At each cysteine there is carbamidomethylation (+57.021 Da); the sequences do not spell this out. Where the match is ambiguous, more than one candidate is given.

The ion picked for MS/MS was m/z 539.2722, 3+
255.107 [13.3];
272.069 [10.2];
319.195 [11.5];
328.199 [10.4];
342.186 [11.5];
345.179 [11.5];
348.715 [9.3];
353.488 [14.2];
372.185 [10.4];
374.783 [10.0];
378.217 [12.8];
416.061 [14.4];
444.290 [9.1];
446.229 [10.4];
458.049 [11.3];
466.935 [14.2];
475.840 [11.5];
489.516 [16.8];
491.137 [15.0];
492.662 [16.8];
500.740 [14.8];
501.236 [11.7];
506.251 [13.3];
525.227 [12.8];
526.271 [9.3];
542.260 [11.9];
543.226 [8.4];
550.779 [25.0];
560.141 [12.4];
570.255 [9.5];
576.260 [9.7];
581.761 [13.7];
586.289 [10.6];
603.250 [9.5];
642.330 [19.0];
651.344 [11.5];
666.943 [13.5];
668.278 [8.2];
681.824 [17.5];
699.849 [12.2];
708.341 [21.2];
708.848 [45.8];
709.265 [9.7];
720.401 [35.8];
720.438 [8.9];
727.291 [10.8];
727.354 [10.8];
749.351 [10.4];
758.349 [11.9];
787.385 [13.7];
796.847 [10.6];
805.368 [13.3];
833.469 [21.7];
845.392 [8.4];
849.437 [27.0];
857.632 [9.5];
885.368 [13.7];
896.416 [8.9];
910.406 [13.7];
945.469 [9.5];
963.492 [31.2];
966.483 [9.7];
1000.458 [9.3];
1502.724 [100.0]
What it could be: {"LSDLSHNEFEGLVR": "confident, 99%"}
Mods: none; Molecular formula: C70H110N20O24; Mass error: -3.3 ppm; Bonds covered: 7 of 13; Neutral mass: 1614.795 Da; Residues whose order the peaks leave open: D3-S5, F9-E10, G11-R14
Peak labels: y4 at 444.290, y9-NH3^2+ at 542.260, y9^2+ at 550.779, y11-NH3^2+ at 642.330, y12-NH3^2+ at 699.849, y12^2+ at 708.341, y6 at 720.401, b7-H2O at 749.351, y7 at 849.437, b8 at 896.416, y8-H2O at 945.469, y8 at 963.492, y13 at 1502.724

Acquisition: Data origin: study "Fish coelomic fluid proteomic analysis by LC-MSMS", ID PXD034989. The proteins were cleaved with trypsin. Which instrument? timsTOF Pro.